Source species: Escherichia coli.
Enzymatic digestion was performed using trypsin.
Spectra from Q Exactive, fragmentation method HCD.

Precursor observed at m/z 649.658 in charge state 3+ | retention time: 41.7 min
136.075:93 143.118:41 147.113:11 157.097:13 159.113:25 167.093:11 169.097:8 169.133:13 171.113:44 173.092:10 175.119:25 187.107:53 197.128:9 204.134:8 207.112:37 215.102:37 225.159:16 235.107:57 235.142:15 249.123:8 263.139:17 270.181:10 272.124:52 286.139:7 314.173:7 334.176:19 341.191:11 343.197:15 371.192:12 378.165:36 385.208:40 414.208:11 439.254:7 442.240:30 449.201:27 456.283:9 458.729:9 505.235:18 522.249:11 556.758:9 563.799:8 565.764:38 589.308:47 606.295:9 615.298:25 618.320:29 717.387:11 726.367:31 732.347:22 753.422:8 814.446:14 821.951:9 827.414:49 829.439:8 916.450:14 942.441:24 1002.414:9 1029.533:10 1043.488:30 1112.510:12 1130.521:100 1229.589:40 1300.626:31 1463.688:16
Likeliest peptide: LGVDVYAVSTDTHFTH(+57.02)K - 50%; LGVDVYAVSTDTHFTHK(+57.02) - 25%
Localization is not certain.
Neutral mass: 1945.952 Da
Peak annotations (best match): 136.08 -> imm Y, 143.12 -> a2, 147.11 -> y1, 157.10 -> int GV, 159.11 -> int VS-CO, 169.10 -> int VS-H2O, 171.11 -> b2, 187.11 -> int VS, 207.11 -> int YA-CO, 215.10 -> int VD, 235.11 -> int YA, 235.14 -> int VY-CO, 249.12 -> int FT, 263.14 -> int VY, 270.18 -> b3, 272.12 -> int GVD, 314.17 -> int VDV, 334.18 -> int VYA, 341.19 -> y2, 371.19 -> int GVDV, 378.17 -> int DVY, 385.21 -> b4, 414.21 -> y6++, 442.24 -> y3, 449.20 -> int DVYA, 522.25 -> y8++, 556.76 -> y9-H2O++, 565.76 -> y9++, 589.31 -> y4, 606.30 -> y10-H2O++, 615.30 -> y10++, 726.37 -> y5, 732.35 -> y12++, 827.41 -> y6, 942.44 -> y7, 1043.49 -> y8, 1112.51 -> y9-H2O, 1130.52 -> y9, 1229.59 -> y10, 1300.63 -> y11, 1463.69 -> y12